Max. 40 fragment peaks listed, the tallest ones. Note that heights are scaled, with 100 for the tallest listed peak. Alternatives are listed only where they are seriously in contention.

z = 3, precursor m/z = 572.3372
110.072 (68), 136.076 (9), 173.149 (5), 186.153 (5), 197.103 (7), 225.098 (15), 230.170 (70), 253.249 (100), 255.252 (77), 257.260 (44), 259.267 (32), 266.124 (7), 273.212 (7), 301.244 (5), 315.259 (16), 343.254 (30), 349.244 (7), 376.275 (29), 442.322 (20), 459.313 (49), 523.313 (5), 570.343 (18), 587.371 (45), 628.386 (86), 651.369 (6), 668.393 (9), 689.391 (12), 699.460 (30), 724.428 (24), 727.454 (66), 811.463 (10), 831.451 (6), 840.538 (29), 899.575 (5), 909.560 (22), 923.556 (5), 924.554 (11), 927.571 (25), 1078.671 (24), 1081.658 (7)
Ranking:
  [TMT6plex]-IVEGVLSHQM[Oxidation]K[TMT6plex] | firm
Modifications: a TMT 6/10/11-plex tag on the N-terminus, oxidation on M10 and a TMT 6/10/11-plex tag on K11; Monoisotopic mass: 1713.9853 Da; Intensity explained: 61%; Backbone bonds with an ion: 9 of 10; Source protein: ERBB-3 BINDING PROTEIN 1 (KIW84_056729, A0A9D4X406); Residues: 179-189; Taxon: Pisum sativum; Precursor neutral mass: 1713.990 Da; Order taken from the database: E3-G4
Peak identities: 376.275 is y1, 523.313 is y2, 651.369 is y3, 343.254 is b1, 442.322 is b2, 628.386 is b4, 727.454 is b5, 840.538 is b6, 927.571 is b7, 459.313 is y2-CH4SO, 587.371 is y3-CH4SO, 724.428 is y4-CH4SO, 811.463 is y5-CH4SO, 909.560 is b7-H2O, 315.259 is a1, 699.460 is a5, 899.575 is a7, 110.072 is imm(H), 230.170 is intact tag

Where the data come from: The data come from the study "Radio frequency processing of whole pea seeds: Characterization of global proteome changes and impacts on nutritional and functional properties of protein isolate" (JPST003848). The sample originates from Lathyrus oleraceus subsp. oleraceus. Sample conditions: material: seed protein isolate. The digesting enzyme was trypsin. These spectra were measured on Q Exactive.